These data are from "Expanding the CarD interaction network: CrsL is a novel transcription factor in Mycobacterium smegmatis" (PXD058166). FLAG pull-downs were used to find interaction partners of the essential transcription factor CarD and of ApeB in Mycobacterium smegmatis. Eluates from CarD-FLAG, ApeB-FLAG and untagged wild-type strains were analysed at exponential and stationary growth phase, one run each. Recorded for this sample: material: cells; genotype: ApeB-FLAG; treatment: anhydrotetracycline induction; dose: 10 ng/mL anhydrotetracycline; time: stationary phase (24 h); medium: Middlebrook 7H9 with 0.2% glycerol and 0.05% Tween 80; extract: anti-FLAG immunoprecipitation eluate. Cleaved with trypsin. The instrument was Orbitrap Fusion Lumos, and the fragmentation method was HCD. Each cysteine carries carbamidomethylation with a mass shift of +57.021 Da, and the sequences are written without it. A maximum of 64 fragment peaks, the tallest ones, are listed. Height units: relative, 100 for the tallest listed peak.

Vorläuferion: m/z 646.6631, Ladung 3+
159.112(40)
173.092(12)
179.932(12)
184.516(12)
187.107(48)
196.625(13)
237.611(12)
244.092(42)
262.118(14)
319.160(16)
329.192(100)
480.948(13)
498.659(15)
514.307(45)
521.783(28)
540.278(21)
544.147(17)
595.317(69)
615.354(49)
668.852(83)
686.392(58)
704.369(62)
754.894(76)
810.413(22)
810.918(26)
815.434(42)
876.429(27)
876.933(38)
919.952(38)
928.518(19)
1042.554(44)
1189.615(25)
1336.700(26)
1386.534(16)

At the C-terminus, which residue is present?
It is arginine (R).

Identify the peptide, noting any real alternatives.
{"VSDQTAFFNLEATGKPGR": 0.99}

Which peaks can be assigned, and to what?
{"329.192": "y3", "514.307": "y5", "615.354": "y6", "686.392": "y7", "815.434": "y8", "928.518": "y9", "1042.554": "y10", "521.783": "y10++", "595.317": "y11++", "1336.700": "y12", "668.852": "y12++", "704.369": "y13++", "754.894": "y14++", "876.429": "y16++", "919.952": "y17++", "187.107": "b2", "810.413": "y15-NH3++", "159.112": "a2", "173.092": "internal TA", "244.092": "internal DQ", "262.118": "internal FN", "810.918": "y15-NH3++ 13C", "876.933": "y16++ 13C"}

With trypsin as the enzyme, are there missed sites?
The peptide contains none.